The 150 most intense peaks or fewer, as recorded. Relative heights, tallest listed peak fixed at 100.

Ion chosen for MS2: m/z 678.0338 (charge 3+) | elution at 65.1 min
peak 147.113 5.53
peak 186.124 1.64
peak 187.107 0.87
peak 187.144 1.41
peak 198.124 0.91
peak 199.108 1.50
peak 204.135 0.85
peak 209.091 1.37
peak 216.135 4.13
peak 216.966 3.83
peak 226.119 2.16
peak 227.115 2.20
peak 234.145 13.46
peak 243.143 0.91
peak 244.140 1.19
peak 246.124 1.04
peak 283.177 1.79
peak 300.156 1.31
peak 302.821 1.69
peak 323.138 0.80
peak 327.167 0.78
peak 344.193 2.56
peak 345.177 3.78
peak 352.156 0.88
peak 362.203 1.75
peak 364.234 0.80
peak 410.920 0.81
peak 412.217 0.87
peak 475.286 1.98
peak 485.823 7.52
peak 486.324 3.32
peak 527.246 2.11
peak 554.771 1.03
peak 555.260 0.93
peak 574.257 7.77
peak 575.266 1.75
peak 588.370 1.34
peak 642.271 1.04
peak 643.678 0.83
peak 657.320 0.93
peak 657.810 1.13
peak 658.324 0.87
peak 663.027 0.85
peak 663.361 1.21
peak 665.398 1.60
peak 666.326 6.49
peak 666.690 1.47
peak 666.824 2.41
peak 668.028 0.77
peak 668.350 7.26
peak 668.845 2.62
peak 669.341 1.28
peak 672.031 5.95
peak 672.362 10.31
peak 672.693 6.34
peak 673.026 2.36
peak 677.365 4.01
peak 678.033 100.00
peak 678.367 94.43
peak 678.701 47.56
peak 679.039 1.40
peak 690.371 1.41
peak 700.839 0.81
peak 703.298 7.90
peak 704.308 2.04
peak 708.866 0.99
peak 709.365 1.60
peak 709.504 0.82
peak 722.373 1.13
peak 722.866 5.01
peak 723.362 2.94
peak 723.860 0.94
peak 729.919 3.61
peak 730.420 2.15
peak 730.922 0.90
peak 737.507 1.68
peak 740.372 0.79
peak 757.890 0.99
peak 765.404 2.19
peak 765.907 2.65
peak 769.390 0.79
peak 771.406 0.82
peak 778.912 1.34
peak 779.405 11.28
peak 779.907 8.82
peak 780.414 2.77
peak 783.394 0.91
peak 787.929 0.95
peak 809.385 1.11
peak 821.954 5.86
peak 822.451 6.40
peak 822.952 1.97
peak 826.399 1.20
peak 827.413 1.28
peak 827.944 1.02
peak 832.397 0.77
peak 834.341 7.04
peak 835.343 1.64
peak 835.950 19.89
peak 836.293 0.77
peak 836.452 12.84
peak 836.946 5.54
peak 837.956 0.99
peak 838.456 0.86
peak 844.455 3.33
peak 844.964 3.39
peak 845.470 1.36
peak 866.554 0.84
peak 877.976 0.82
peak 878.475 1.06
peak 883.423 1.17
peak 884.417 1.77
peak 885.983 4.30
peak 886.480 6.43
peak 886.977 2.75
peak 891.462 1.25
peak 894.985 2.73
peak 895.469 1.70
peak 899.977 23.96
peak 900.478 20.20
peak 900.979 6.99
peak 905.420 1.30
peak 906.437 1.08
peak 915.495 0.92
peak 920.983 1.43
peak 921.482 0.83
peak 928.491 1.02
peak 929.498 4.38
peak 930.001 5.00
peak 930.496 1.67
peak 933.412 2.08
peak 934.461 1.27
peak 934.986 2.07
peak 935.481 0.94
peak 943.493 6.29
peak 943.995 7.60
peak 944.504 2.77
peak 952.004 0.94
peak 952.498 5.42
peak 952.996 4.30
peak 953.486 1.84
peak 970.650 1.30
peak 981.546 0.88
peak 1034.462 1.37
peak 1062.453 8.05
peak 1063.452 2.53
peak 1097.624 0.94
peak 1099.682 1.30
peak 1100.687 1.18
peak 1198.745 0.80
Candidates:
1) SRNTDEMVELRILLQSK - 99%
Modified residues: none | Elemental formula: C85H150N26O29S | Monoisotopic mass: 2031.0783 Da | Error: +0.6 ppm | Intensity explained: 80% | Source protein: Heterogeneous nuclear ribonucleoprotein K (Hnrnpk, P61979) | Location: 36-52 | Organism: Mus musculus | Order taken from the database: S1-R2, N3-D5, L10-R11
Peak annotations:
- 147.113: y1
- 234.145: y2
- 362.203: y3
- 475.286: y4
- 588.370: y5
- 970.650: y8
- 485.823: y8^2
- 1099.682: y9
- 1198.745: y10
- 665.398: y11^2
- 729.919: y12^2
- 894.985: y15^2
- 244.140: b2
- 574.257: b5
- 703.298: b6
- 352.156: b6^2
- 834.341: b7
- 933.412: b8
- 1062.453: b9
- 666.326: b11^2
- 722.866: b12^2
- 779.405: b13^2
- 835.950: b14^2
- 899.977: b15^2
- 943.493: b16^2
- 216.135: y2-18
- 344.193: y3-18
- 345.177: y3-17
- 778.912: y13-17^2
- 885.983: y15-18^2
- 227.115: b2-17
- 657.320: b11-18^2
- 657.810: b11-17^2
- 891.462: b15-17^2
- 934.986: b16-17^2
- 905.420: a8
- 1034.462: a9
- 672.031: precursor-18^3
- 672.362: precursor-17^3
- 678.033: precursor^3
- 486.324: y8^2 iso1
- 575.266: b5 iso1
- 666.824: b11^2 iso1
- 672.693: precursor-17^3 iso1
- 673.026: precursor-17^3 iso2
- 678.367: precursor^3 iso1
- 678.701: precursor^3 iso2
- 679.039: precursor^3 iso3
- 704.308: b6 iso1
- 723.362: b12^2 iso1
- 723.860: b12^2 iso2
- 730.420: y12^2 iso1
- 730.922: y12^2 iso2
- 779.907: b13^2 iso1
- 780.414: b13^2 iso2
- 835.343: b7 iso1
- 836.452: b14^2 iso1
- 836.946: b14^2 iso2
- 886.480: y15-18^2 iso1
- 886.977: y15-18^2 iso2
- 900.478: b15^2 iso1
- 900.979: b15^2 iso2
- 935.481: b16-17^2 iso1
- 943.995: b16^2 iso1
- 944.504: b16^2 iso2
- 1063.452: b9 iso1
- 1100.687: y9 iso1

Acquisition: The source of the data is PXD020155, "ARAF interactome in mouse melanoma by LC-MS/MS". The sample is from Mus musculus. Conditions of this sample: strain: NRAS-mutated mouse melanoma cells; material: cultured melanoma cells; medium: HAM F-12 with 10% fetal bovine serum; extract: anti-ARAF immunoprecipitation, on-bead tryptic digest. Proteolytic enzyme: trypsin. MS instrument: Q Exactive HF-X | fragmentation: HCD.